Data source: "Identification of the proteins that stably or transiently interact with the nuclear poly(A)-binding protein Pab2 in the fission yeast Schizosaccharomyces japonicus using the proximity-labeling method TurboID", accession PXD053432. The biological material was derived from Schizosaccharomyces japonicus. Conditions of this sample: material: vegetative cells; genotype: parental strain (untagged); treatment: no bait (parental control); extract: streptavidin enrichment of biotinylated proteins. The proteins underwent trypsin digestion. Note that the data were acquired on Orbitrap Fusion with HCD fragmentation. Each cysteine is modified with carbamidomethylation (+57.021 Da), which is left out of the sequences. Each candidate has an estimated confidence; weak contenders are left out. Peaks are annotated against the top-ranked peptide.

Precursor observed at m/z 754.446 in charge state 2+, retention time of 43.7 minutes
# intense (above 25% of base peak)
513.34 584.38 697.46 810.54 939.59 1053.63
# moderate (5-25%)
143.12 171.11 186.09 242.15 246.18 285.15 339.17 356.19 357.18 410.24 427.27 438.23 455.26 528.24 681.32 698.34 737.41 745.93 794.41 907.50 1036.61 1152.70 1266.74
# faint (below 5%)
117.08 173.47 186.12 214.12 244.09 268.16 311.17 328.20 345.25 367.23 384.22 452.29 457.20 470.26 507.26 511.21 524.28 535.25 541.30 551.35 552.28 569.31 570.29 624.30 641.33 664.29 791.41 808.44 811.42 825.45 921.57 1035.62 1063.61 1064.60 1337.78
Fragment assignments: {"y2 +VK": 246.18, "y3 +V": 345.25, "y5 +PA": 513.34, "y6 +A": 584.38, "y7 +I": 697.46, "y8 +I": 810.54, "y9 +E": 939.59, "y10 +N": 1053.63, "y11 +V": 1152.70, "y12 +N": 1266.74, "y13 +A": 1337.78, "b2 +AV": 171.11, "b3 +A": 242.15, "b4 +N": 356.19, "b5 +V": 455.26, "b6 +N": 569.31, "b7 +E": 698.34, "y9-H2O": 921.57, "y10-H2O": 1035.62, "y10-NH3": 1036.61, "b4-NH3": 339.17, "b5-NH3": 438.23, "b6-NH3": 552.28, "b7-NH3": 681.32, "b8-NH3": 794.41, "a2": 143.12, "a4": 328.20, "a5": 427.27, "precursor-NH3++": 745.93, "AN internal": 186.09, "NV-CO internal": 186.12, "NV internal": 214.12, "NE internal": 244.09, "PAV internal": 268.16, "VAN internal": 285.15, "NEI internal": 357.18, "PAVV internal": 367.23, "VANV internal": 384.22, "NVNE internal": 457.20, "NEII internal": 470.26}
Possible peptides:
1) AVANVNEIIAPAVVK - high, 99%
Elemental formula: C68H118N18O20 | Share of listed intensity explained: 87% | Bond coverage: 11 of 14 | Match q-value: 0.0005 | Precursor neutral mass: 1506.877 Da | Residues whose order the peaks leave open: A1-V2, P11-A12, V14-K15